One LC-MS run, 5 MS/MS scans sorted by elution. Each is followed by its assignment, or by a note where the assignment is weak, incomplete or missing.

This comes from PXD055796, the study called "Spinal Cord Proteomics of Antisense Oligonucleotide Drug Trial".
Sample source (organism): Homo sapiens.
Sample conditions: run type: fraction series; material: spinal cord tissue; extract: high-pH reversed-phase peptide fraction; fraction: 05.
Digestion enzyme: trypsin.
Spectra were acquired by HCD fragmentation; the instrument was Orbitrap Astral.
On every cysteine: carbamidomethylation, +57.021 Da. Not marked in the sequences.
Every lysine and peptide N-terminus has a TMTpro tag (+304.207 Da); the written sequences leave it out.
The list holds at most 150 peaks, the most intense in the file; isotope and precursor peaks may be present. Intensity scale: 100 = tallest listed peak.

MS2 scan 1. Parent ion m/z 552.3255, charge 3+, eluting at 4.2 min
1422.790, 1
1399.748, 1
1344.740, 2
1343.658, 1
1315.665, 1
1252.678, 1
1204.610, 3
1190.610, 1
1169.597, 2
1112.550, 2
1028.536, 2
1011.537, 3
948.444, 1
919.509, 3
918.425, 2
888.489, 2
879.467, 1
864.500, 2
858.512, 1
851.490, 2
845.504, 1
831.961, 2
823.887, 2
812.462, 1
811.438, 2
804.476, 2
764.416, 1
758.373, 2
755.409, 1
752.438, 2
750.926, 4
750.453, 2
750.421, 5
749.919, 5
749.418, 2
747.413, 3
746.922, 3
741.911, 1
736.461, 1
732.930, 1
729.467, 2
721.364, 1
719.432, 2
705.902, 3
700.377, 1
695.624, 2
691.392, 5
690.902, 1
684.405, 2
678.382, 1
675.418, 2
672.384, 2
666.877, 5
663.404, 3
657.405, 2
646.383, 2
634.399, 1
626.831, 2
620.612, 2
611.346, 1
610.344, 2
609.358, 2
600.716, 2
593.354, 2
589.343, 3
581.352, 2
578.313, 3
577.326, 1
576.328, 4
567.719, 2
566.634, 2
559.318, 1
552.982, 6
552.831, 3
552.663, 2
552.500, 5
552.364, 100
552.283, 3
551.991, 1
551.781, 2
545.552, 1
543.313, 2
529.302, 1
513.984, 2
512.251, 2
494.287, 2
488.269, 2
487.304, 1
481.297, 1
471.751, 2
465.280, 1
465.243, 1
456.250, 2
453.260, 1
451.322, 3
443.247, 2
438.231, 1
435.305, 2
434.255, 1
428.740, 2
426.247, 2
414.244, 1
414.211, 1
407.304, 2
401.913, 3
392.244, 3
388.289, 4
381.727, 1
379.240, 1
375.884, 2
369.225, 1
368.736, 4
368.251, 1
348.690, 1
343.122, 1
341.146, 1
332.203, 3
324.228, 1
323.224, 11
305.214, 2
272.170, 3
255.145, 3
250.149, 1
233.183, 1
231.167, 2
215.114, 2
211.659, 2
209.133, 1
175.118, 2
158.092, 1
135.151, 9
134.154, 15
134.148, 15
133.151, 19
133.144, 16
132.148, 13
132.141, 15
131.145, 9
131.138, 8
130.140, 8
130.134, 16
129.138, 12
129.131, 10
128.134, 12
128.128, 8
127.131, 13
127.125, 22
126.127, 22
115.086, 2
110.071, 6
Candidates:
1. DSLALDKER | highly likely
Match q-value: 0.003
Neutral mass: 1653.955 Da
Labelled peaks: 126.127 = reporter; 127.125 = reporter; 127.131 = reporter; 128.128 = reporter; 128.134 = reporter; 129.131 = reporter; 129.138 = reporter; 130.134 = reporter; 130.140 = reporter; 131.138 = reporter; 131.145 = reporter; 132.141 = reporter; 132.148 = reporter; 133.144 = reporter; 133.151 = reporter; 134.148 = reporter; 134.154 = reporter; 135.151 = reporter; 158.092 = y1-NH3; 175.118 = y1; 305.214 = intact tag; 368.736 = y3 2+; 392.244 = a1; 426.247 = y4 2+; 609.358 = y8-H2O 2+; 691.392 = b4; 719.432 = y3-NH3; 736.461 = y3; 804.476 = b5; 851.490 = y4; 919.509 = b6

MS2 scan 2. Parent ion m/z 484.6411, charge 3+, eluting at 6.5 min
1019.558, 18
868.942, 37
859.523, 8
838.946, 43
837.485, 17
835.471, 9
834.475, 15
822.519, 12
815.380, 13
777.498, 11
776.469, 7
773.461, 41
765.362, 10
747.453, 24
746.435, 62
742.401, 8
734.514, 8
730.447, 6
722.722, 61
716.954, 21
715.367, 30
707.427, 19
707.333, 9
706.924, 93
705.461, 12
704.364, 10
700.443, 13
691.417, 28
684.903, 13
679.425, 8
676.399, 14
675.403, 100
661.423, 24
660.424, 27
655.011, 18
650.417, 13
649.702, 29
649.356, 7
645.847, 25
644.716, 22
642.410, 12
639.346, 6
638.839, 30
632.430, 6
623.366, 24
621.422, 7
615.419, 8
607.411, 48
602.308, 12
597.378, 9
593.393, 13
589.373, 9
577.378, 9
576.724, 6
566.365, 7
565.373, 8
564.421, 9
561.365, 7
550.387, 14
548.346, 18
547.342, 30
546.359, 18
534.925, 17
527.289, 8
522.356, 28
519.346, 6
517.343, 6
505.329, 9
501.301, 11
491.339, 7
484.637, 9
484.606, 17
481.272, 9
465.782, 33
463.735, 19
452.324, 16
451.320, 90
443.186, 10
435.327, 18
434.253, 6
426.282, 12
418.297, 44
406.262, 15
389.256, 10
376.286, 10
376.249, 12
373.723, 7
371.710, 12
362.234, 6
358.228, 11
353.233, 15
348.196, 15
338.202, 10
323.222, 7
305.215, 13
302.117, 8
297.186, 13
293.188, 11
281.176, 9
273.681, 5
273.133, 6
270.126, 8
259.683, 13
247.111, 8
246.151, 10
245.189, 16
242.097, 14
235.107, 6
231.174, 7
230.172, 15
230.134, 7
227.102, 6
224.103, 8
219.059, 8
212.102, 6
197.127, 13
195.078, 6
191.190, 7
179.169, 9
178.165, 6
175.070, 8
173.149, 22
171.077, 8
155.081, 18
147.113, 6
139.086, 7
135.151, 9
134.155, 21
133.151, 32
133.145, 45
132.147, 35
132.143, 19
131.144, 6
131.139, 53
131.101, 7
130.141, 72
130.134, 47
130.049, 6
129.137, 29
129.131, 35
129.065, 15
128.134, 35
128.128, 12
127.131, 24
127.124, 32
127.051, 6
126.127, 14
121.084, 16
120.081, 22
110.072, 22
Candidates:
1. LQEALAAK | almost certain
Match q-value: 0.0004
Neutral mass: 1450.901 Da
Labelled peaks: 126.127 = reporter; 127.124 = reporter; 127.131 = reporter; 128.128 = reporter; 128.134 = reporter; 129.131 = reporter; 129.137 = reporter; 130.134 = reporter; 130.141 = reporter; 131.139 = reporter; 131.144 = reporter; 132.143 = reporter; 132.147 = reporter; 133.145 = reporter; 133.151 = reporter; 134.155 = reporter; 135.151 = reporter; 305.215 = intact tag; 389.256 = y5 2+; 418.297 = b1; 451.320 = y1; 452.324 = y1 isotope; 484.637 = parent 3+; 505.329 = y2-NH3; 522.356 = y2; 546.359 = b2; 593.393 = y3; 675.403 = b3; 746.435 = b4; 859.523 = b5

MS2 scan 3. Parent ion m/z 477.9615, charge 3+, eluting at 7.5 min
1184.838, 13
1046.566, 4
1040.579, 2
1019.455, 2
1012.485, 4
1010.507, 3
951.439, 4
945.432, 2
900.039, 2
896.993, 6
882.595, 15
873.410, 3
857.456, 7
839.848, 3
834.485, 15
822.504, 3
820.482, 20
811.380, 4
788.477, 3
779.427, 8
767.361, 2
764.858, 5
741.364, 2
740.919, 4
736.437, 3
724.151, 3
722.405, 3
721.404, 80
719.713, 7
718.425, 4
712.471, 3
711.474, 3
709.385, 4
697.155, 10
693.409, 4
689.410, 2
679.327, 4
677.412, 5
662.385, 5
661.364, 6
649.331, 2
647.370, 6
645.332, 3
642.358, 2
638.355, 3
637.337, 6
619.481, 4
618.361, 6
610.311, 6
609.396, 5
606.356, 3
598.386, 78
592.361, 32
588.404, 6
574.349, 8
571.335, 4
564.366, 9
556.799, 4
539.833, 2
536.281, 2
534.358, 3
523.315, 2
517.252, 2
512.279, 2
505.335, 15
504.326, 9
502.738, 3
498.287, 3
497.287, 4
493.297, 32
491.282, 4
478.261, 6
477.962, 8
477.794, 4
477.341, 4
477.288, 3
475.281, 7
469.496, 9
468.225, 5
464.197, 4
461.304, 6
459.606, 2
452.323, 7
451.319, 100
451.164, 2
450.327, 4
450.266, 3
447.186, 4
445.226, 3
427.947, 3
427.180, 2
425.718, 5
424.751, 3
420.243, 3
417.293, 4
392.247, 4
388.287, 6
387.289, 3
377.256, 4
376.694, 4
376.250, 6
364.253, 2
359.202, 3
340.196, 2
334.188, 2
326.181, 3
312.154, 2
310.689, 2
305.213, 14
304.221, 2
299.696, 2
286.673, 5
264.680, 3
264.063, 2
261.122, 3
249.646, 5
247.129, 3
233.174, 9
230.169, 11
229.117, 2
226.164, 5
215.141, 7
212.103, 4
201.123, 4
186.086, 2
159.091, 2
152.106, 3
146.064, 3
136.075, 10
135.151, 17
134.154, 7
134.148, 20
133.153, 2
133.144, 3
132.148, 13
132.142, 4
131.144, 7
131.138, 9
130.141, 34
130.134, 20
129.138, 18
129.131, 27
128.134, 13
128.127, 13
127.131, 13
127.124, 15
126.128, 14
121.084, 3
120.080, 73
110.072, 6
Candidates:
1. STVELFK | more likely than not
2. STVEIFK | less likely
Neutral mass: 1430.863 Da
Labelled peaks under the best match: 120.080 = imm F; 121.084 = imm F isotope; 126.128 = reporter; 127.124 = reporter; 127.131 = reporter; 128.127 = reporter; 128.134 = reporter; 129.131 = reporter; 129.138 = reporter; 130.134 = reporter; 130.141 = reporter; 131.138 = reporter; 131.144 = reporter; 132.142 = reporter; 132.148 = reporter; 133.144 = reporter; 133.153 = reporter; 134.148 = reporter; 134.154 = reporter; 135.151 = reporter; 201.123 = internal TV; 226.164 = y1 2+; 229.117 = internal VE; 299.696 = y2 2+; 305.213 = intact tag; 364.253 = a1; 392.247 = b1; 451.319 = y1; 452.323 = y1 isotope; 475.281 = b2-H2O; 477.962 = parent 3+; 493.297 = b2; 564.366 = a3; 574.349 = b3-H2O; 592.361 = b3; 598.386 = y2; 693.409 = a4; 711.474 = y3; 721.404 = b4; 722.405 = b4 isotope; 822.504 = y4-H2O; 834.485 = b5

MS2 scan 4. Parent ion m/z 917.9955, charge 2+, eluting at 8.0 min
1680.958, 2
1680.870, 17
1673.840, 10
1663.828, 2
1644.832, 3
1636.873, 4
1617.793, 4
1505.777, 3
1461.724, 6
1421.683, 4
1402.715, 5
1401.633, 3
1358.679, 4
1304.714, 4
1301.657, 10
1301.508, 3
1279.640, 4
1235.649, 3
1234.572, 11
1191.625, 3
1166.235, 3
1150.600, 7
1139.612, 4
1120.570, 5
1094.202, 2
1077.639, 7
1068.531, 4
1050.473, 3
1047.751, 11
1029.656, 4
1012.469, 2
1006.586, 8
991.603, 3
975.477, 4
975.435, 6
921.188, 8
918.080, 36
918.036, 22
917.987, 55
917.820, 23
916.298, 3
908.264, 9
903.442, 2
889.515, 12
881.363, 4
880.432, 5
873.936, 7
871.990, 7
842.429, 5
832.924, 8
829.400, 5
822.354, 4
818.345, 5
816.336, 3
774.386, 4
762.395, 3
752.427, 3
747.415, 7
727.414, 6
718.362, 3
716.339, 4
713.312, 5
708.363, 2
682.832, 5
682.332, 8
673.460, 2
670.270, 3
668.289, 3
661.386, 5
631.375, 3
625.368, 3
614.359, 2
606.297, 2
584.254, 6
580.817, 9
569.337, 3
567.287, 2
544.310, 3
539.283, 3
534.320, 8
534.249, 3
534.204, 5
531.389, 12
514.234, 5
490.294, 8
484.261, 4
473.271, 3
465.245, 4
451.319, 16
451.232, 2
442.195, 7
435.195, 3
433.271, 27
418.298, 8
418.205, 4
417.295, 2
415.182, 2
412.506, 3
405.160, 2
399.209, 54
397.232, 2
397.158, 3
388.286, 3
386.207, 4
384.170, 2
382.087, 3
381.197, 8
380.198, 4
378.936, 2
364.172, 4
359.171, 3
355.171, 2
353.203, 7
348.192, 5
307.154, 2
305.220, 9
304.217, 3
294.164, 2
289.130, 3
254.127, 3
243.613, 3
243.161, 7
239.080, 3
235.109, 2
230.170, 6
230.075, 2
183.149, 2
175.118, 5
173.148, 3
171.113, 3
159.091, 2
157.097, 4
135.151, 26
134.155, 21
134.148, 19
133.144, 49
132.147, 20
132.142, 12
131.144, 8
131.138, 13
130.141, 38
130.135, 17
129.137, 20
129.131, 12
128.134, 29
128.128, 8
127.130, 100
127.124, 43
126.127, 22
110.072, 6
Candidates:
1. QTPVLYAMLDHSR | almost certain
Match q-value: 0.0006
Neutral mass: 1833.976 Da
Labelled peaks: 110.072 = imm H; 126.127 = reporter; 127.124 = reporter; 127.130 = reporter; 128.128 = reporter; 128.134 = reporter; 129.131 = reporter; 129.137 = reporter; 130.135 = reporter; 130.141 = reporter; 131.138 = reporter; 131.144 = reporter; 132.142 = reporter; 132.147 = reporter; 133.144 = reporter; 134.148 = reporter; 134.155 = reporter; 135.151 = reporter; 175.118 = y1; 348.192 = internal LYA; 381.197 = y3-H2O; 399.209 = y3; 433.271 = b1; 473.271 = internal PVLY; 514.234 = y4; 534.320 = b2; 544.310 = internal PVLYA; 631.375 = b3; 829.400 = y7; 917.987 = parent 2+; 975.435 = y8-NH3; 1006.586 = b6; 1077.639 = b7; 1191.625 = b8-NH3; 1301.657 = y11; 1304.714 = b9-NH3; 1402.715 = y12

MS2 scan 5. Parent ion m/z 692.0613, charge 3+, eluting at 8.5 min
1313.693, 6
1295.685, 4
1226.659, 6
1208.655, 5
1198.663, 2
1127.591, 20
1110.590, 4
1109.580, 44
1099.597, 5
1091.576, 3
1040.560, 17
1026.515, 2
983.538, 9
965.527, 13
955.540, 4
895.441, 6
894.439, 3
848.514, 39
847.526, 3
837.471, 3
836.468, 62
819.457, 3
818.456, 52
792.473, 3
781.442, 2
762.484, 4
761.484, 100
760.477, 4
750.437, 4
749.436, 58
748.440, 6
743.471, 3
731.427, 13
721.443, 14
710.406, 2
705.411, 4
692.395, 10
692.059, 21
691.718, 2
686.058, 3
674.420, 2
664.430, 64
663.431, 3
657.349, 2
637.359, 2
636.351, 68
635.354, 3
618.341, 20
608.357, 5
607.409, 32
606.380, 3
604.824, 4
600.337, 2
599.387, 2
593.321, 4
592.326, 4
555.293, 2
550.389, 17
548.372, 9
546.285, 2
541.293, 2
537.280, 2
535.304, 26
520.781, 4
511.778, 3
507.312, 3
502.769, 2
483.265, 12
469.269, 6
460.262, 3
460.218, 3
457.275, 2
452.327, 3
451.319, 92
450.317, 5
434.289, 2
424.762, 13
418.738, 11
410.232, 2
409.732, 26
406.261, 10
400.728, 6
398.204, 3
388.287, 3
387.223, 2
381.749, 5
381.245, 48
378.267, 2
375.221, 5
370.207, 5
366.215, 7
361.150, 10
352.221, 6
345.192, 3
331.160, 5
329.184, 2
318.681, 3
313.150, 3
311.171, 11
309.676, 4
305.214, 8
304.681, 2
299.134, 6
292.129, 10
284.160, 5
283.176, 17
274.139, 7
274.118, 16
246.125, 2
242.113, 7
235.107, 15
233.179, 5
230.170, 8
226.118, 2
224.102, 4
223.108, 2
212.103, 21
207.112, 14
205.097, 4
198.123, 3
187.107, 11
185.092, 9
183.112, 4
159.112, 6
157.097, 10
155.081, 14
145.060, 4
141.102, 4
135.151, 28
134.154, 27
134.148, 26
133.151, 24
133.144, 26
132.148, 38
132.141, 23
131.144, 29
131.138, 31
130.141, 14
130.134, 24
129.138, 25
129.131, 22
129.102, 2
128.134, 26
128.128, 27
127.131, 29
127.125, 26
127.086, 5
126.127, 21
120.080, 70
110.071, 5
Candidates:
1. TETISFGSVSPGGVK | almost certain
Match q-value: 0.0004
Neutral mass: 2073.162 Da
Labelled peaks: 120.080 = imm F; 126.127 = reporter; 127.086 = internal PG-CO; 127.125 = reporter; 127.131 = reporter; 128.128 = reporter; 128.134 = reporter; 129.102 = internal GV-CO; 129.131 = reporter; 129.138 = reporter; 130.134 = reporter; 130.141 = reporter; 131.138 = reporter; 131.144 = reporter; 132.141 = reporter; 132.148 = reporter; 133.144 = reporter; 133.151 = reporter; 134.148 = reporter; 134.154 = reporter; 135.151 = reporter; 145.060 = internal GS; 155.081 = internal PG; 157.097 = internal GV; 159.112 = internal SV-CO; 185.092 = internal SP; 187.107 = internal SV; 205.097 = internal FG; 207.112 = internal SF-CO; 212.103 = internal PGG; 224.102 = internal SPG-H2O; 235.107 = internal SF; 242.113 = internal SPG; 274.118 = internal SFG-H2O; 274.139 = internal SVS; 284.160 = internal VSP; 292.129 = internal SFG; 299.134 = internal SPGG; 305.214 = intact tag; 311.171 = internal PGGV; 331.160 = internal GSVS; 378.267 = a1; 381.245 = y5 2+; 381.749 = y5 2+ isotope; 406.261 = b1; 424.762 = y6 2+; 434.289 = y1-NH3; 451.319 = y1; 452.327 = y1 isotope; 507.312 = a2; 535.304 = b2; 550.389 = y2; 607.409 = y3; 608.357 = a3; 618.341 = b3-H2O; 636.351 = b3; 637.359 = b3 isotope; 664.430 = y4; 686.058 = parent-H2O 3+; 692.059 = parent 3+; 692.395 = parent 3+ isotope; 721.443 = a4; 731.427 = b4-H2O; 749.436 = b4; 750.437 = b4 isotope; 761.484 = y5; 762.484 = y5 isotope; 818.456 = b5-H2O; 819.457 = b5-H2O isotope; 836.468 = b5; 837.471 = b5 isotope; 848.514 = y6; 955.540 = a6; 965.527 = b6-H2O; 983.538 = b6; 1040.560 = b7; 1099.597 = a8; 1109.580 = b8-H2O; 1110.590 = b8-H2O isotope; 1127.591 = b8; 1198.663 = a9; 1208.655 = b9-H2O; 1226.659 = b9; 1295.685 = b10-H2O; 1313.693 = b10